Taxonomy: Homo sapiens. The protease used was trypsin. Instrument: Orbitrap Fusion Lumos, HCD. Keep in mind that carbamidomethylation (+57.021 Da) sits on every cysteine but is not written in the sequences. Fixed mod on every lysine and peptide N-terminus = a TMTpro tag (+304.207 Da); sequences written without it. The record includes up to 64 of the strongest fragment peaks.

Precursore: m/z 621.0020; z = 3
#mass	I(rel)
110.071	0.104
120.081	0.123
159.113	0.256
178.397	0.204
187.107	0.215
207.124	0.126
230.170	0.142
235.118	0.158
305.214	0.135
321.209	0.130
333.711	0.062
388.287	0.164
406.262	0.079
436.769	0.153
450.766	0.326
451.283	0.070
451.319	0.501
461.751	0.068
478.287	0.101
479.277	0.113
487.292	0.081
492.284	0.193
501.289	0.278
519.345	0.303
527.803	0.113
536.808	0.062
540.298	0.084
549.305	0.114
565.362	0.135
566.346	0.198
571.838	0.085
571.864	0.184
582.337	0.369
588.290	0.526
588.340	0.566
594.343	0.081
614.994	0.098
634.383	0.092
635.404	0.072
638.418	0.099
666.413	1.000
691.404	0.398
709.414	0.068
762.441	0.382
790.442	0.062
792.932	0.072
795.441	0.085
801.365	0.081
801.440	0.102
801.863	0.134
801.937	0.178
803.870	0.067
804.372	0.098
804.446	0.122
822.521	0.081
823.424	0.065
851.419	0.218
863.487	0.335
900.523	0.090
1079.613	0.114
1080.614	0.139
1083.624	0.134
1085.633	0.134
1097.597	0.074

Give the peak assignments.
b3+ 666.413, prec-H3PO4+++ 588.340, y1+ 451.319, y4-H3PO4+ 691.404, y5-H3PO4+ 762.441, y6-H3PO4+ 863.487, b5++ 450.766, b2+ 519.345, b6++ 501.289, b6-H2O++ 492.284, internal-PH 235.118, y2+ 565.362, tag ion 305.214, internal-PH-CO 207.124, imm(F) 120.081, y8-H3PO4++ 549.305, b7-H2O++ 527.803, imm(H) 110.071, a3+ 638.418, prec-H2O+++ 614.994, y3-H3PO4+ 634.383, b5+ 900.523, b1+ 406.262, y8-H3PO4+ 1097.597, b7++ 536.808

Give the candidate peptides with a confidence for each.
1) TIFPHTAGS(+79.97)NK | 0.98

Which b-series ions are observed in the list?
b1, b2, b3, b5, b6 and b7.